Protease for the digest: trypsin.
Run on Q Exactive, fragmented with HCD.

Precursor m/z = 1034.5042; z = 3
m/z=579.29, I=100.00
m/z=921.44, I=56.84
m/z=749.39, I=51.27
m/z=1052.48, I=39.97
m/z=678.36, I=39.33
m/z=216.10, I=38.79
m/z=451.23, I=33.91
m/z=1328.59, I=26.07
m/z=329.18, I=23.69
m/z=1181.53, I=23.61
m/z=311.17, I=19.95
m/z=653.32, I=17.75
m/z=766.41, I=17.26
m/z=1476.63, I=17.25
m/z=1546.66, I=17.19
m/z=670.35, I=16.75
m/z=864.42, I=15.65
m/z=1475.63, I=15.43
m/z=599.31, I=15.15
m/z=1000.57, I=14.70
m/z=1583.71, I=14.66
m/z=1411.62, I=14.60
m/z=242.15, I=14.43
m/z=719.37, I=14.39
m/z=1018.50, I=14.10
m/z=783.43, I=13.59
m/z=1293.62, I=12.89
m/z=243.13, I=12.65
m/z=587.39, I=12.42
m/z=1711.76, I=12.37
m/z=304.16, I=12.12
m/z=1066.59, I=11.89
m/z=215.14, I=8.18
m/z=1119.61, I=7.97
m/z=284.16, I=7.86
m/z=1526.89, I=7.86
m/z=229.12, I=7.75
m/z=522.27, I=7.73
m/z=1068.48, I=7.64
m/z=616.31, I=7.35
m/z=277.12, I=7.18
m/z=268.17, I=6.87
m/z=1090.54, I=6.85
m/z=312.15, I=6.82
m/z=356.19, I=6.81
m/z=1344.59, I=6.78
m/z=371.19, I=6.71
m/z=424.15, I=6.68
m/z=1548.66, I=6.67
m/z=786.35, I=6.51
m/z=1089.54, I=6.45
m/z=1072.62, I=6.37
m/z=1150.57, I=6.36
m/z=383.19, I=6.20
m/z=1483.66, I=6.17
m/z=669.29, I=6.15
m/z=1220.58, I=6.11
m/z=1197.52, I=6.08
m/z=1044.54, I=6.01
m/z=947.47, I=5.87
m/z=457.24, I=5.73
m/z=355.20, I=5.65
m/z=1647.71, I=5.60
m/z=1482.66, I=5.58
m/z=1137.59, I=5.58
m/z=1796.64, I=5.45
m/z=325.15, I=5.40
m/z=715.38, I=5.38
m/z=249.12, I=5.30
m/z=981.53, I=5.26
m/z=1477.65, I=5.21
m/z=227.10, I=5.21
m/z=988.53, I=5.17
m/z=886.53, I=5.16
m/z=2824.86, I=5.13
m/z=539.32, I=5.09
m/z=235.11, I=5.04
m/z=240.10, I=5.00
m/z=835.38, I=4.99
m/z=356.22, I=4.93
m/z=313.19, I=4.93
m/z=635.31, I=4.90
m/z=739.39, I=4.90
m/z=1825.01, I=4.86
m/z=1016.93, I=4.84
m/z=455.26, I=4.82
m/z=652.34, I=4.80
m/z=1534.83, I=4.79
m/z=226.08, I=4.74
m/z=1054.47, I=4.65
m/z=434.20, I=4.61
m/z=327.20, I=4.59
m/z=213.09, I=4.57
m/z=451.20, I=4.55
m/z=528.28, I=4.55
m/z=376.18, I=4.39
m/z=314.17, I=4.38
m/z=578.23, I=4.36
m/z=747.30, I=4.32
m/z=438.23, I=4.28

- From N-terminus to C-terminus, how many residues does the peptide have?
  Peptide length = 29 residues.

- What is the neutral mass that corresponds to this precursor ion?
  3100.491 Da, obtained as 3 × (m/z − 1.00728).

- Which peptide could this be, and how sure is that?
  1. NTLQAAALSTILEQTAM(ox)FEMGDAVGAFER: 98%

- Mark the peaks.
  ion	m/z
int TL	215.14
b2	216.10
int LQ	242.15
int LE	243.13
int FE-CO	249.12
int FE	277.12
y2	304.16
b3-H2O	311.17
b3-NH3	312.15
int LQA	313.19
int AAAL	327.20
b3	329.18
int ILE	356.22
int LEQ	371.19
int M(ox)FE	424.15
y3-NH3	434.20
y3	451.23
b4	457.24
y4	522.27
b5	528.28
y5	579.29
b6	599.31
b7-H2O	652.34
b7-NH3	653.32
b7	670.35
y6	678.36
y7	749.39
b8-NH3	766.41
b8	783.43
y8	864.42
y9	921.44
y10	1052.48
b11-H2O	1066.59
y11	1181.53
y12	1328.59
y13-CH4SO	1411.62
y13	1475.63
y13 isotope	1476.63
y14-CH4SO	1482.66
y14-CH4SO isotope	1483.66
y14	1546.66
y15-CH4SO	1583.71
y15	1647.71

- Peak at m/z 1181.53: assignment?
  m/z 1181.53 is due to y11, that is, the last 11 residues (EMGDAVGAFER), charge 1+.